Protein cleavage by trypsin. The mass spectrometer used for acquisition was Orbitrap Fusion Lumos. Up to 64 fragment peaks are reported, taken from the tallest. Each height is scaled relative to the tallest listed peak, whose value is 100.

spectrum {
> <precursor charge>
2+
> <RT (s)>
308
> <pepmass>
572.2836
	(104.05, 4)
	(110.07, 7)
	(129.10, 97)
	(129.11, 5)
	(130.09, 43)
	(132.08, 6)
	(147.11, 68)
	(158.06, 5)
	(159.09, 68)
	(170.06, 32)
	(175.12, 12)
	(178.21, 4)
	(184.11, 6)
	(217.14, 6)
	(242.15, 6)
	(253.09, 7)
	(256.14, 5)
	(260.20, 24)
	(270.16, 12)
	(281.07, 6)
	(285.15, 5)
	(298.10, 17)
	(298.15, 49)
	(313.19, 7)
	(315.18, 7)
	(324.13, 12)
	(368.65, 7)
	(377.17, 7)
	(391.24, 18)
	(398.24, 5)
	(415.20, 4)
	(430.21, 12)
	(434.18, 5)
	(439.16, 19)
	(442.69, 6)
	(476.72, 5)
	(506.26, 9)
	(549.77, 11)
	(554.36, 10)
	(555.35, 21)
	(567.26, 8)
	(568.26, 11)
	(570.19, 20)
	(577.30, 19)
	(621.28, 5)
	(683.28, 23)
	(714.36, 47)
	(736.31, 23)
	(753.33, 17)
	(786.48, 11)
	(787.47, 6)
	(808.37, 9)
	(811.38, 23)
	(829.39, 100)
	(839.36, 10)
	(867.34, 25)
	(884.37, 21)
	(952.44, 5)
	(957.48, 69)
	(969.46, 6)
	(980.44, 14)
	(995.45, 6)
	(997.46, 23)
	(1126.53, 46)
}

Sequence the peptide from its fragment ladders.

The precursor m/z of 572.2836 at charge 2+ translates to a neutral mass of 1142.553 Da.

y series, C-terminal residue first, counted from water plus a proton (19.018):
y1 147.11: +128.09 = K
y2 260.20: +113.09 = L/I
y3 391.24: +131.04 = M
y4 506.26: +115.02 = D
y5 577.30: +71.04 = A
y6 714.36: +137.06 = H
y7 829.39: +115.03 = D
y8 957.48: +128.09 = K
Whole peptide (MH+) minus the last y ion: 186.08 = W

With a proton (1.007) as the starting point, the b ladder from the N-terminus reads:
b2 315.18: +314.17 = perhaps K + W (order unknown)
b3 430.21: +115.03 = D
b(n) 753.33: +323.12 = perhaps H + W (order unknown)
b(n) 884.37: +131.04 = M
b(n) 997.46: +113.09 = L/I
MH+ less water exceeds the last b ion by 128.09, corresponding to K

Matched to WKDHADMLK, 1142.554 Da calc. Telling L from I takes more than these masses.

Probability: 99%
Ions assigned: 104.05 is immonium M | 110.07 is immonium H | 129.10 is y1-18 | 130.09 is y1-17 | 147.11 is y1 | 159.09 is immonium W | 253.09 is int(DH) | 260.20 is y2 | 298.15 is b2-17 | 315.18 is b2 | 324.13 is int(DHA) | 368.65 is b6-17^2 | 377.17 is b6^2 | 391.24 is y3 | 430.21 is b3 | 434.18 is b7-17^2 | 439.16 is int(DHAD) | 442.69 is b7^2 | 506.26 is y4 | 577.30 is y5 | 621.28 is b5-17 | 714.36 is y6 | 736.31 is b6-17 | 753.33 is b6 | 811.38 is y7-18 | 829.39 is y7 | 867.34 is b7-17 | 884.37 is b7 | 957.48 is y8 | 969.46 is a8 | 980.44 is b8-17 | 997.46 is b8